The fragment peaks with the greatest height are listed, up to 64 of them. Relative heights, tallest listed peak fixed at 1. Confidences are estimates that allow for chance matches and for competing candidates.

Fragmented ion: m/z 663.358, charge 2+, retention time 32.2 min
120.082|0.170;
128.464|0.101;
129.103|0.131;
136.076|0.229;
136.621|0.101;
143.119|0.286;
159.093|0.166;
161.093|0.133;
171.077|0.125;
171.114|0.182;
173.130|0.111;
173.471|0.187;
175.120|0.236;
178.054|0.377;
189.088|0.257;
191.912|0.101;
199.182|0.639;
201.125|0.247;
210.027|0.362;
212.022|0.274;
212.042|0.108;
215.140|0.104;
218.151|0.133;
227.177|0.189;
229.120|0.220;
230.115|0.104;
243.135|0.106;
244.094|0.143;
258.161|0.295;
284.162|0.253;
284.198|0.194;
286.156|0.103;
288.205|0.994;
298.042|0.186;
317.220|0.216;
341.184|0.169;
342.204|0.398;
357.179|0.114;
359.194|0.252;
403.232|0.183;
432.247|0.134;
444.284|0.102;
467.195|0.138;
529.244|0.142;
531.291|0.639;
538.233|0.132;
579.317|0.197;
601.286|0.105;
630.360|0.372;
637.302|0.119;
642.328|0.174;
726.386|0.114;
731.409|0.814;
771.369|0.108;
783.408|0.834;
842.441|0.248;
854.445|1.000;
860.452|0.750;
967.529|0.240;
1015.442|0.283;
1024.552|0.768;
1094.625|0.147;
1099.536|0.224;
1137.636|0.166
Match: STLGLAGFFDVAK [confident, 99%]
Modifications: none | Formula: C62H96N14O18 | Calculated mass: 1324.7027 Da | Matched intensity: 35% | Backbone bonds with an ion: 10 of 12 | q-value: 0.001 | Source protein: Putative VacJ lipoprotein (vacJ, Q1Q2A2) | Protein positions: 213-225 | Cleavage: one end was not made by the enzyme | Stretches of unproven order: S1-T2, A12-K13
Assignments:
120.082,immonium F
129.103,y1-H2O
161.093,a2
171.077,b2-H2O
189.088,b2
201.125,y2-NH3
218.151,y2
284.162,b3-H2O
284.198,int(LGL)
317.220,y3
341.184,b4-H2O
359.194,b4
432.247,y4
467.195,int(GFFD)
579.317,y5
726.386,y6
783.408,y7
854.445,y8
967.529,y9
1024.552,y10
1137.636,y11

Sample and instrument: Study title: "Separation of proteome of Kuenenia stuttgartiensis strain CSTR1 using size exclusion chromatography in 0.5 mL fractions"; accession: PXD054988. The biological source of the sample is Candidatus Kuenenia stuttgartensis. The sample: run type: fraction series; strain: CSTR1; material: cell extract; extract: size exclusion fraction F3 (0.5 mL); fraction: F3. Cleaved with trypsin. Data were collected with HCD fragmentation on Orbitrap Fusion.